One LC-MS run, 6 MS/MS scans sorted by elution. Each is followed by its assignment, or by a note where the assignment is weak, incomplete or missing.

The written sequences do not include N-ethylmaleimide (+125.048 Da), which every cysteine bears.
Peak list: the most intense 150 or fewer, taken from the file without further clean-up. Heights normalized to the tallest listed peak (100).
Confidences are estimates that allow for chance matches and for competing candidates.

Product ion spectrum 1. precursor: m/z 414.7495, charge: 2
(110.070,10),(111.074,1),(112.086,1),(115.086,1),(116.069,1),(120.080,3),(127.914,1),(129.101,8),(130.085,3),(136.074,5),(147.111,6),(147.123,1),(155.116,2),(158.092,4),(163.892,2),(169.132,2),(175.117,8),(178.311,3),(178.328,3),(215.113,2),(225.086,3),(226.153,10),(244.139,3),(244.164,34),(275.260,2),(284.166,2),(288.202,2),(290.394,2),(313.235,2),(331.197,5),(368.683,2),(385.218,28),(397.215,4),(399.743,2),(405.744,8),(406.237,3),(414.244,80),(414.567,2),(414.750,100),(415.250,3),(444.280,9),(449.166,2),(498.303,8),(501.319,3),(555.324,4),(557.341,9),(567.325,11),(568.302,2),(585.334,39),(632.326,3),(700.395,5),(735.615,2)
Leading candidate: RLDISPK, 65%
What each peak is: [(112.086, "R-NH3 immonium"), (129.101, "y1-H2O"), (130.085, "y1-NH3"), (147.111, "y1"), (226.153, "y2-H2O"), (244.164, "y2"), (284.166, "b5-H2O 2+"), (331.197, "y3"), (385.218, "b3"), (405.744, "precursor-H2O 2+"), (406.237, "precursor-NH3 2+"), (414.750, "precursor 2+"), (415.250, "precursor 2+ isotope"), (444.280, "y4"), (498.303, "b4"), (557.341, "a5"), (567.325, "b5-H2O"), (568.302, "b5-NH3"), (585.334, "b5")]

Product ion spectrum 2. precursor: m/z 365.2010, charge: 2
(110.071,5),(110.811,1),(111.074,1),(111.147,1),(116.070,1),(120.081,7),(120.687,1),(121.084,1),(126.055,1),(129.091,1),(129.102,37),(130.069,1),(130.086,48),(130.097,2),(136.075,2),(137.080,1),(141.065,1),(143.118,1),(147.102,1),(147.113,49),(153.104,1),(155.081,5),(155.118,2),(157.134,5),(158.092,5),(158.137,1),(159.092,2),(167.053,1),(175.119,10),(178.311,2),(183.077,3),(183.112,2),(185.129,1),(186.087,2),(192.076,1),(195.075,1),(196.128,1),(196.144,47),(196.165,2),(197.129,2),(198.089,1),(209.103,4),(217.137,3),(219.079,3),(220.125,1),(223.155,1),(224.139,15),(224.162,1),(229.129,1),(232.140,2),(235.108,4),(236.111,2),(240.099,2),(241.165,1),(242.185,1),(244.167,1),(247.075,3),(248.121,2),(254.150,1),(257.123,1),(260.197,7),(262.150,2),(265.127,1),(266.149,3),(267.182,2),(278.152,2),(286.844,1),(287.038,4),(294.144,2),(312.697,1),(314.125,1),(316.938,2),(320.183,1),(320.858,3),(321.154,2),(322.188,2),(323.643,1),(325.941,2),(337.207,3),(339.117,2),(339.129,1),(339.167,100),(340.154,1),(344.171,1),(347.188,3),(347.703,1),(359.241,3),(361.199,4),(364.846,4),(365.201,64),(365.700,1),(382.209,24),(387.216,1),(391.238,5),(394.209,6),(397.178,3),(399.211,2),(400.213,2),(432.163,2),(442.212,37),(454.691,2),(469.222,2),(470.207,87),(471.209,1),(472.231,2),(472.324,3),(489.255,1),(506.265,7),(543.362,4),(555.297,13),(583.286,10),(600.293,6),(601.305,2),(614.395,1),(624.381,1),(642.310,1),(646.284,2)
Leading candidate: not identified

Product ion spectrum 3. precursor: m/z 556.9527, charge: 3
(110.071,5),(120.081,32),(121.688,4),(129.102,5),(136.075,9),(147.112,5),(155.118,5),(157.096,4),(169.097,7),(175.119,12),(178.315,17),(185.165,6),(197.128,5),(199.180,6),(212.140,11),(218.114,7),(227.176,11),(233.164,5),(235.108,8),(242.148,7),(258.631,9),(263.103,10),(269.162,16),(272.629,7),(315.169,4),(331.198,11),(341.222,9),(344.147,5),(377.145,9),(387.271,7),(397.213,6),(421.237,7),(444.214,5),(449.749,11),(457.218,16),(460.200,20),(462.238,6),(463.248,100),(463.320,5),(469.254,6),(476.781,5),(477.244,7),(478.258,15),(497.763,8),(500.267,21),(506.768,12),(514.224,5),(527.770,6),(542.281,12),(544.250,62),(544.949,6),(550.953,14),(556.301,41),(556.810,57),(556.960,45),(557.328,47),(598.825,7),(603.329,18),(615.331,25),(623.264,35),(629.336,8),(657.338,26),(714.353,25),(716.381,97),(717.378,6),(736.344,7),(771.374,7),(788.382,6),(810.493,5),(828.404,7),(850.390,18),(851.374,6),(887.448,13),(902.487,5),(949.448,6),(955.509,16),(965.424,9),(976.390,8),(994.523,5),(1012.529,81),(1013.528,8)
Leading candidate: no peptide assigned

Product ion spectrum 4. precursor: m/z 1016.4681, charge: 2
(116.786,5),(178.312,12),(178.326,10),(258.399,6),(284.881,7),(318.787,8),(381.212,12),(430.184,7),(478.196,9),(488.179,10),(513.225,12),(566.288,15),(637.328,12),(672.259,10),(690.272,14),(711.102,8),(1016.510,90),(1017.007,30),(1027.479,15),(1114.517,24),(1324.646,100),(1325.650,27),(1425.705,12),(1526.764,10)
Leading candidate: no peptide assigned

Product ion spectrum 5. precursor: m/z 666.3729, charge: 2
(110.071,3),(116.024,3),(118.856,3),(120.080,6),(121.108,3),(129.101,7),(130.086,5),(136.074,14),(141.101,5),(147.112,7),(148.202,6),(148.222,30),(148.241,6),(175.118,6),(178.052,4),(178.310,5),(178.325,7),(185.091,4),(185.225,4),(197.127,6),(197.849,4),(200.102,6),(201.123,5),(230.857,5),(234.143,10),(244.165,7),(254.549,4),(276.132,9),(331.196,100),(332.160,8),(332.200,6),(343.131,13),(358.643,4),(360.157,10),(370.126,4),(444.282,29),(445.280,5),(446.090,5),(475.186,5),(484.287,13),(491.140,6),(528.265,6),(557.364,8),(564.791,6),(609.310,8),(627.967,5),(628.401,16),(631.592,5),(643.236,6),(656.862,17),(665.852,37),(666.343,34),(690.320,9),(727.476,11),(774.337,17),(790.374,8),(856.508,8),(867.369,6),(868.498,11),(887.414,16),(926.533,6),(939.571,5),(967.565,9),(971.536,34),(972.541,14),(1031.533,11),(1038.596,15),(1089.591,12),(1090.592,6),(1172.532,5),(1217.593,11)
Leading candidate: not identified

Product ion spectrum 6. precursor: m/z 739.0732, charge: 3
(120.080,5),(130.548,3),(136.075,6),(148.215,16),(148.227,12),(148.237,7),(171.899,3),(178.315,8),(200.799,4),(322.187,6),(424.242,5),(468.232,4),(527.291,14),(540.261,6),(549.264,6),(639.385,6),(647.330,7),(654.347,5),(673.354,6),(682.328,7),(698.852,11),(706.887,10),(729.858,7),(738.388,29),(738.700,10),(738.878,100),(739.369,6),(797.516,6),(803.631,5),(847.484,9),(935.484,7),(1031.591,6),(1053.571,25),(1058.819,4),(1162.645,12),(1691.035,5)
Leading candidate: RTPPIPAGGIAMPPALQAMTPK, 60%
What each peak is: [(424.242, "b9 2+"), (527.291, "y10 2+"), (847.484, "b9"), (1031.591, "b11"), (1053.571, "y10"), (1162.645, "b12")]

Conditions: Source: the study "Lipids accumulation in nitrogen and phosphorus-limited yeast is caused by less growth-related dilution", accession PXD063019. The study's record names Yarrowia lipolytica and Rhodotorula toruloides. Recorded for this sample: strain: IFO0880; material: cells; method: label-free data-dependent acquisition, Orbitrap Fusion Lumos. Digestion was done with trypsin. Frag. method: HCD.